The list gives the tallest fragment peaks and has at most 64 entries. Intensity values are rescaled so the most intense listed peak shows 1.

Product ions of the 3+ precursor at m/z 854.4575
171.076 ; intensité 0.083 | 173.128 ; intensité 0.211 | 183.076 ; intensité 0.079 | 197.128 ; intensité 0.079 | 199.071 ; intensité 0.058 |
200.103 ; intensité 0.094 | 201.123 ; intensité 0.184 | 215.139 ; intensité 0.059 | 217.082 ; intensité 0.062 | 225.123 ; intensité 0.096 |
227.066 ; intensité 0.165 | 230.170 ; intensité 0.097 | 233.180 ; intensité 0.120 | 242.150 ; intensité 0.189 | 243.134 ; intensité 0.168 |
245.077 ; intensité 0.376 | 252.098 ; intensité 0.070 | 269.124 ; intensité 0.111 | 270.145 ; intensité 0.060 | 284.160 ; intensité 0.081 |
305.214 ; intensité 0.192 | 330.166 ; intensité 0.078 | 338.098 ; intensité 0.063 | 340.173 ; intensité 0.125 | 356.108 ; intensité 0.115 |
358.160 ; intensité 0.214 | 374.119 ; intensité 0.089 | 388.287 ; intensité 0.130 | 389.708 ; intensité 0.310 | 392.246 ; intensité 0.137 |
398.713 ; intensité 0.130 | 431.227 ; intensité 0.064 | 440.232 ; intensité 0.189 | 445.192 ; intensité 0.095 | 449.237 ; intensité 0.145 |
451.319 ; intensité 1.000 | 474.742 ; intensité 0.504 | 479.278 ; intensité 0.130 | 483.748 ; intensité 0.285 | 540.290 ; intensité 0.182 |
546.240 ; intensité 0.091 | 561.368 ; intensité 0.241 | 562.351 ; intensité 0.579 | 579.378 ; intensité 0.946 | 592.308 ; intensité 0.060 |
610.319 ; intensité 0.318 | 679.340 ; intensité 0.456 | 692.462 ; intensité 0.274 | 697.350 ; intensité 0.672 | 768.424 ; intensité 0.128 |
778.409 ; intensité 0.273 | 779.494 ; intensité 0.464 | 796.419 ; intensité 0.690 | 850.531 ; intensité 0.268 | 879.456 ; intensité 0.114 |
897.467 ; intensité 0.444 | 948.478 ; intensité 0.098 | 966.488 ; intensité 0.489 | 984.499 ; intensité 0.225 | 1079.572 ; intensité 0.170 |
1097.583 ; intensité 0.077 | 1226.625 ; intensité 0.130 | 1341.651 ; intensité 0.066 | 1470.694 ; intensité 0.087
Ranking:
- [+304.2071]-SSMSVTSLEDELQASIQK[+304.2071]: secure
Modified residues: a TMTpro tag on the N-terminus and a TMTpro tag on K18
Calculated mass: 2560.3551 Da
Precursor error: -1.7 ppm
Matched intensity: 77%
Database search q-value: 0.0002
Protein match: Sidoreflexin (Sfxn1, A0A8I6AC07)
Protein positions: 322-339
Organism: Rattus norvegicus
Order taken from the database: L12-Q13
Peaks accounted for: 451.319 is y(1), 579.378 is y(2), 692.462 is y(3), 779.494 is y(4), 850.531 is y(5), 392.246 is b(1), 479.278 is b(2), 610.319 is b(3), 697.350 is b(4), 796.419 is b(5), 897.467 is b(6), 984.499 is b(7), 1097.583 is b(8), 1226.625 is b(9), 1341.651 is b(10), 1470.694 is b(11), 561.368 is y(2)-H2O, 562.351 is y(2)-NH3, 592.308 is b(3)-H2O, 679.340 is b(4)-H2O, 778.409 is b(5)-H2O, 879.456 is b(6)-H2O, 966.488 is b(7)-H2O, 1079.572 is b(8)-H2O, 768.424 is a(5), 173.128 is int(VT-CO), 200.103 is int(QA), 201.123 is int(VT), 215.139 is int(LE-CO), 217.082 is int(ED-CO), 225.123 is int(LE-H2O), 227.066 is int(ED-H2O), 242.150 is int(LQ), 243.134 is int(LE), 245.077 is int(ED), 330.166 is int(SLE), 356.108 is int(EDE-H2O), 358.160 is int(LED), 374.119 is int(EDE), 445.192 is int(SLED), 305.214 is whole tag

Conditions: Sample origin: Rattus norvegicus. Conditions of this sample: material: whole brain. Protein cleavage by trypsin. Run on Orbitrap Fusion, fragmented with HCD.